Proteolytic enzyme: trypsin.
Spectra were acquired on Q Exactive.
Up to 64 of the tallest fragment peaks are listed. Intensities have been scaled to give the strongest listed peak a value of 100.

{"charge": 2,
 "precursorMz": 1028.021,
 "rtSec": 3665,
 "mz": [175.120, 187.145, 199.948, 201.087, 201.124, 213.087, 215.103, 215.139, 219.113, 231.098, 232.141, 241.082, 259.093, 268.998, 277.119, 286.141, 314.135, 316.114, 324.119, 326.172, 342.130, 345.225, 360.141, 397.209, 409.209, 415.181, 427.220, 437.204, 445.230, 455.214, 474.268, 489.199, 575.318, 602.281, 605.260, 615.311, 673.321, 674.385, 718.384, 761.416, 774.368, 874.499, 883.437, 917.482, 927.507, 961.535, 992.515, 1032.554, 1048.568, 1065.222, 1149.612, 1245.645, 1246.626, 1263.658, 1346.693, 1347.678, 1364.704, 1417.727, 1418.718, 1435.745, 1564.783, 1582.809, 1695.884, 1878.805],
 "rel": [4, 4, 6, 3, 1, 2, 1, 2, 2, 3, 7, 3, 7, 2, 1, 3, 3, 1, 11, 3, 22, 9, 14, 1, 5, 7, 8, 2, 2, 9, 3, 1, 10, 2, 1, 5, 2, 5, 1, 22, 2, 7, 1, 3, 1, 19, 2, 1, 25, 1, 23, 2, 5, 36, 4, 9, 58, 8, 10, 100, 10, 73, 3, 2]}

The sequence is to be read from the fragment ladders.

The precursor m/z of 1028.021 at charge 2+ translates to a neutral mass of 2054.027 Da.

y series read C-terminus first; origin at water plus a proton (19.018):
y1 175.120: +156.102 = R
y2 232.141: +57.021 = G
y3 345.225: +113.084 = L/I
y4 474.268: +129.043 = E
y5 575.318: +101.050 = T
y6 674.385: +99.067 = V
y7 761.416: +87.031 = S
y8 874.499: +113.083 = L/I
y9 961.535: +87.036 = S
y10 1048.568: +87.033 = S
y11 1149.612: +101.044 = T
y12 1263.658: +114.046 = N
y13 1364.704: +101.046 = T
y14 1435.745: +71.041 = A
y15 1582.809: +147.064 = F
y16 1695.884: +113.075 = L/I
From the end of the y ladder to the whole peptide (MH+): 359.15 = an open gap

The b series is read from the N-terminus and starts from a proton (1.007):
b2 259.093: +258.086 = a mass that would fit E + E
b3 360.141: +101.048 = T

Result: <gap 258.086>TLFATNTSSLSVTELGR, incomplete where a mass is shown. Each L may be isoleucine.

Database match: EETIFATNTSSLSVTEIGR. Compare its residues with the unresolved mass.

258.086: EE, 258.085 by calculation
The peptide's calculated mass is 2054.017 Da.

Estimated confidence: 99%
Assigned peaks:
175.12,y1
187.15,int TI-CO
201.12,int SL
215.14,int TI
219.11,int FA
231.10,a2
232.14,y2
241.08,b2-H2O
259.09,b2
342.13,b3-H2O
345.23,y3
360.14,b3
455.21,b4-H2O
474.27,y4
575.32,y5
602.28,b5-H2O
673.32,b6-H2O
674.39,y6
761.42,y7
774.37,b7-H2O
874.50,y8
961.54,y9
1048.57,y10
1149.61,y11
1245.65,y12-H2O
1246.63,y12-NH3
1263.66,y12
1346.69,y13-H2O
1347.68,y13-NH3
1364.70,y13
1417.73,y14-H2O
1418.72,y14-NH3
1435.75,y14
1582.81,y15
1695.88,y16